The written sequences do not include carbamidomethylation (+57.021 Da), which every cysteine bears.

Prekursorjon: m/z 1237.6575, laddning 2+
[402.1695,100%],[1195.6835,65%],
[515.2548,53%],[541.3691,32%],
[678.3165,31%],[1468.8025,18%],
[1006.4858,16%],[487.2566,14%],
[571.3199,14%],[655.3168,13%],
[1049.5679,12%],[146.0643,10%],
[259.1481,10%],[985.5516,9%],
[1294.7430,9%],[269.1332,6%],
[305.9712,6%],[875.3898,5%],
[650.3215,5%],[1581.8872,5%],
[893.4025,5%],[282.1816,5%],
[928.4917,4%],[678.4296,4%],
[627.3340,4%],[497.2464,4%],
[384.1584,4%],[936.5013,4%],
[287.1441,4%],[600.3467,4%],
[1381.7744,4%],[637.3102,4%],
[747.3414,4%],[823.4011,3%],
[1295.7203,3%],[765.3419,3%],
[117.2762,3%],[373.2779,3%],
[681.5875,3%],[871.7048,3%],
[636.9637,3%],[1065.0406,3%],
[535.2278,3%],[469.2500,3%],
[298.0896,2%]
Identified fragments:
- 373.2779: y(3) +LLK
- 541.3691: y(5) +PA
- 678.4296: y(6) +H
- 985.5516: y(9) +GYS
- 1195.6835: y(11) +PI
- 1294.7430: y(12) +V
- 1381.7744: y(13) +S
- 1468.8025: y(14) +S
- 1581.8872: y(15) +I
- 287.1441: b(2) +(+26)-M(ox)L
- 402.1695: b(3) +D
- 515.2548: b(4) +L
- 678.3165: b(5) +Y
- 765.3419: b(6) +S
- 893.4025: b(7) +Q
- 1006.4858: b(8) +I
- 269.1332: b(2)-18
- 384.1584: b(3)-18
- 497.2464: b(4)-18
- 747.3414: b(6)-18
- 875.3898: b(7)-18
- 146.0643: a(1)
- 259.1481: a(2)
- 487.2566: a(4)
- 650.3215: a(5)
- 282.1816: int. PAL
- 655.3168: int. PIGYSH
Hits:
* (+26)-M(ox)LDLYSQISSVPIGYSHPALLK (confidence 90%)
Theoretical neutral mass: 2473.2927 Da; Explained intensity: 85%; Bonds covered: 14 of 21; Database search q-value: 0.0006; Source protein: 4-aminobutyrate aminotransferase, mitochondrial (ABAT, P80404); Location: 93-114; Observed mass: 2473.300 Da

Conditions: Species sampled: Homo sapiens. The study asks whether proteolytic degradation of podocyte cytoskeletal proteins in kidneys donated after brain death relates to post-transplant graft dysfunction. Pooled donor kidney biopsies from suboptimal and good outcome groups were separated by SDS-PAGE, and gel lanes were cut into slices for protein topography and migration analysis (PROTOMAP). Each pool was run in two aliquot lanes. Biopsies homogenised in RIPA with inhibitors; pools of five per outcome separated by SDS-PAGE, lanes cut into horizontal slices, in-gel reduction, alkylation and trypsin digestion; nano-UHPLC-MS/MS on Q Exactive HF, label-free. The sample: run type: fraction series; material: kidney cortex biopsy, pooled; fraction: gel slice 13. Cleaved with trypsin. The mass spectrometer used for acquisition was Q Exactive HF.